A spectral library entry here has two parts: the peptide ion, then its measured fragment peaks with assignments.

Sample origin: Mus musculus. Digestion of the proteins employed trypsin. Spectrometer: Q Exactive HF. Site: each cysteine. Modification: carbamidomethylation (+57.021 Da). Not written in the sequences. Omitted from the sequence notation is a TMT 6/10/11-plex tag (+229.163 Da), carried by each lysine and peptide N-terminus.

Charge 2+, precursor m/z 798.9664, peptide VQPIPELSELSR
101.072	6	Imm-Q
102.056	4	Imm-E
110.072	12	?
112.088	4	Imm-R-NH3
120.081	14	?
136.076	10	?
158.093	8	y1-NH3
159.092	5	?
169.134	24	?
173.150	5	?
175.119	37	y1
176.160	6	?
183.150	6	?
186.153	5	?
188.160	7	?
197.129	10	?
199.108	6	?
201.124	5	?
213.088	5	?
227.103	16	?
229.168	5	?
230.171	100	intact tag
236.092	15	?
245.125	5	y2-NH3
279.135	21	?
301.244	27	a1
307.129	21	?
312.156	11	?
329.239	35	b1
340.187	10	internal IPE
345.198	4	?
375.236	10	y3
376.276	32	?
409.209	4	?
429.304	8	a2
433.297	4	?
457.298	35	b2
459.238	5	?
459.314	4	?
473.330	14	?
554.351	7	b3
556.264	7	internal PELSE
570.383	15	?
609.308	4	?
621.277	4	?
639.441	9	a4
667.437	17	b4
704.397	12	y6
720.344	6	?
722.397	5	?
820.444	6	?
893.533	6	b6
906.472	6	?
907.474	10	?
913.466	5	y8-NH3
930.491	18	y8
1007.456	4	?
1022.503	8	?
1140.630	26	y10
1251.668	7	y11-NH3
1367.753	4	?
1438.795	5	?
1439.795	13	?
1441.805	8	?
ID confidence: 99%

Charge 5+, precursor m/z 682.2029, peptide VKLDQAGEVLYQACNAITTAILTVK
101.072	5	Imm-Q
102.068	6	?
120.081	8	?
124.081	3	?
133.043	4	Imm-C(cam)
133.086	13	?
136.076	36	Imm-Y
173.129	4	?
177.112	3	?
181.097	3	?
185.092	5	?
186.087	3	internal NA
187.072	2	internal GE
187.144	2	internal IT-CO
215.140	3	internal IT
230.171	18	intact tag
232.076	3	internal AC
249.160	3	?
256.129	4	?
269.125	2	?
275.082	6	internal CN
292.129	8	internal YQ
332.161	5	?
335.197	2	?
346.118	11	internal ACN
376.276	52	y1
417.156	6	internal ACNA
447.314	2	?
457.808	22	b4++
475.345	30	y2
504.335	5	?
514.267	4	?
521.838	9	b5++
528.188	6	?
543.359	2	?
557.357	10	b6++
576.393	44	y3
585.867	18	b7++
605.383	6	?
625.701	2	?
636.391	16	?
649.888	6	?
650.389	100	b8++
671.468	5	y4-H2O
685.926	8	?
689.477	18	y4
699.424	5	?
699.923	73	b9++
718.467	3	?
740.404	12	?
742.469	3	?
755.965	2	?
756.466	48	b10++
802.562	5	y5
837.997	11	b11++
846.509	3	?
873.604	3	y6
902.028	8	b12++
904.548	3	?
914.611	4	b4
937.544	5	b13++
974.647	2	y7
1075.695	3	y8
1299.770	4	b8
ID confidence: 99%

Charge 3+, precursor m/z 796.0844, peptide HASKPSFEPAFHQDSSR
110.072	28	Imm-H
112.088	4	Imm-R-NH3
120.081	5	Imm-F
156.123	4	?
158.093	6	y1-NH3
158.136	5	?
159.133	5	?
173.150	6	?
175.119	19	y1
176.160	9	?
186.153	7	?
188.160	10	?
230.171	100	intact tag
266.125	6	internal HQ
285.135	5	internal FH
287.192	7	?
339.234	12	a1
349.183	35	y3
367.230	23	b1
376.276	5	?
381.153	4	internal HQD
427.785	10	?
429.208	5	?
438.267	13	b2
441.783	11	b4++
445.298	4	internal SK
464.212	5	y4
516.336	5	internal ASK
519.829	4	?
525.298	10	b3
533.827	4	b6++
542.326	8	?
592.270	8	y5
593.363	9	?
607.360	5	b7++
653.823	5	?
657.884	7	?
671.881	13	b8++
696.311	4	internal PAFHQD
720.407	5	b9++
725.432	6	?
727.443	4	?
729.330	9	y6
741.930	4	?
755.928	9	b10++
829.461	6	b11++
876.397	7	y7
882.558	4	b4
947.432	4	y8
975.493	4	?
976.531	4	?
1011.012	6	b14-NH3++
1027.463	4	y9-NH3
1044.488	34	y9
1115.060	7	?
1119.601	5	?
1173.534	4	y10
1209.588	5	?
1363.664	4	?
1435.697	7	?
1437.709	4	?
1438.706	4	?
1487.669	4	y13-NH3
1504.682	18	y13
ID confidence: 99%

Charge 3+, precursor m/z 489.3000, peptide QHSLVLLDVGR
110.072	54	Imm-H
112.088	6	Imm-R-NH3
116.071	7	?
120.081	8	?
136.076	8	?
158.093	22	y1-NH3
169.134	8	?
172.109	6	?
173.129	12	internal SL-CO
173.150	6	?
175.119	45	y1
176.160	7	?
185.092	6	?
185.165	13	internal LV-CO
187.108	10	?
197.129	14	?
199.181	9	internal LL-CO
201.124	9	internal SL
213.088	7	?
213.160	10	internal LV
215.114	26	y2-NH3
225.637	18	?
227.176	7	internal LL
229.119	5	internal LD
230.171	43	intact tag
232.141	10	y2
234.150	100	?
248.148	59	b2++
268.661	19	?
276.659	6	?
277.667	33	?
282.659	94	b3-H2O++
291.664	98	b3++
314.183	13	y3-NH3
325.203	40	?
326.172	8	?
326.244	5	internal LVL
330.234	19	a1
331.209	100	y3
334.209	13	?
339.201	18	b4-H2O++
342.203	17	internal LLD
348.207	16	b4++
358.229	67	b1
376.276	45	?
383.743	6	?
429.210	6	y4-NH3
441.272	6	internal VLLD
446.237	31	y4
467.294	16	a2
495.289	44	b2
539.340	16	?
554.324	9	a3
559.322	35	y5
564.311	25	b3-H2O
582.321	42	b3
652.426	5	?
667.409	9	a4
672.405	43	y6
677.396	7	b4-H2O
695.405	16	b4
771.473	20	y7
794.472	5	b5
884.555	5	y8
ID confidence: 90%

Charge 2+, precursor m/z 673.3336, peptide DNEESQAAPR
101.072	13	Imm-Q
102.056	15	Imm-E
105.066	6	?
110.072	9	?
112.088	19	Imm-R-NH3
115.087	17	?
140.082	24	?
158.093	23	y1-NH3
175.119	42	y1
176.160	7	?
186.153	7	?
188.159	9	?
199.071	6	?
212.140	15	?
215.057	7	?
216.099	15	internal SQ
230.150	5	?
230.171	49	intact tag
244.093	8	internal NE
248.181	6	?
255.146	100	y2-NH3
272.172	37	y2
273.212	15	?
287.135	9	internal SQA
326.183	15	y3-NH3
343.209	17	y3
345.198	47	b1
359.166	14	?
373.134	6	internal NEE
402.683	8	?
414.245	11	y4
431.245	10	a2
459.241	22	b2
461.227	7	?
542.303	8	y5
560.289	19	a3
588.284	56	b3
629.337	42	y6
664.324	9	prec-H2O++
689.332	18	a4
717.327	67	b4
758.381	28	y7
776.363	10	a5
786.347	23	b5-H2O
804.359	43	b5
821.387	18	?
887.416	10	y8
904.422	18	a6
914.409	12	b6-H2O
915.400	6	?
932.418	53	b6
975.456	9	a7
984.440	16	y9-NH3
1001.466	63	y9
1003.455	49	b7
1074.494	18	b8
1099.460	6	?
1116.493	11	?
1170.509	15	?
1173.512	10	?
1187.531	27	?
1188.530	62	?
1190.541	38	?
1191.539	39	?
ID confidence: 99%